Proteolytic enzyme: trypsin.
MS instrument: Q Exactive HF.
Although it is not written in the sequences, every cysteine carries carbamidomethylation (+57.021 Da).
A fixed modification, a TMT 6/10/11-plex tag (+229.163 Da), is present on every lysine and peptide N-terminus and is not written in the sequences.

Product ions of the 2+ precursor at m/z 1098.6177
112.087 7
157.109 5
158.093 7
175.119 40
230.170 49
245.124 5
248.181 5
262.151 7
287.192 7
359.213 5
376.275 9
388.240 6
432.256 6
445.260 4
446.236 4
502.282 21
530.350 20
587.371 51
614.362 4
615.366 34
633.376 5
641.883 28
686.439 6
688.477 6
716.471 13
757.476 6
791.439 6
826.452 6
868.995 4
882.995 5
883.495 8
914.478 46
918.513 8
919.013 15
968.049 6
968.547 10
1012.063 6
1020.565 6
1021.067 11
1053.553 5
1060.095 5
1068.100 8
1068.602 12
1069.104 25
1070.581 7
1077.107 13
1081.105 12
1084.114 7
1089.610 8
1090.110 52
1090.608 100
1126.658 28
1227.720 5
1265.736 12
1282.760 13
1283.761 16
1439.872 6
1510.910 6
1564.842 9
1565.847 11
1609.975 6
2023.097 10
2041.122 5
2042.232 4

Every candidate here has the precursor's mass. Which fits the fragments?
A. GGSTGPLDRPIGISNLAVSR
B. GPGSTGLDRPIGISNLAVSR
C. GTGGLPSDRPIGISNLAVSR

The answer is GTGGLPSDRPIGISNLAVSR, option C.

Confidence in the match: 99%
Fragment ions: 112.087 = R-NH3 immonium, 157.109 = y1-H2O, 158.093 = y1-NH3, 175.119 = y1, 230.170 = intact tag, 245.124 = y2-NH3, 262.151 = y2, 287.192 = b1, 388.240 = b2, 432.256 = y4, 445.260 = b3, 502.282 = b4, 615.366 = b5, 633.376 = y12-NH3^2, 641.883 = y12^2, 791.439 = y15^2, 826.452 = b15^2, 882.995 = b16^2, 883.495 = b16^2 isotope, 914.478 = b8, 918.513 = b17^2, 919.013 = b17^2 isotope, 968.049 = b18^2, 968.547 = b18^2 isotope, 1053.553 = b9-NH3, 1070.581 = b9, 1089.610 = precursor-H2O^2, 1090.110 = precursor-NH3^2, 1090.608 = precursor-NH3^2 isotope, 1126.658 = y11, 1265.736 = y12-NH3, 1282.760 = y12, 1283.761 = y12 isotope, 1564.842 = y15-NH3, 1565.847 = y15-NH3 isotope
Apparently also in the isolation window: EKPQVGEIVAVGPGK [z=2] - 376.275 = y1, 530.350 = y3, 587.371 = y4, 686.439 = y5, 716.471 = b2, 757.476 = y6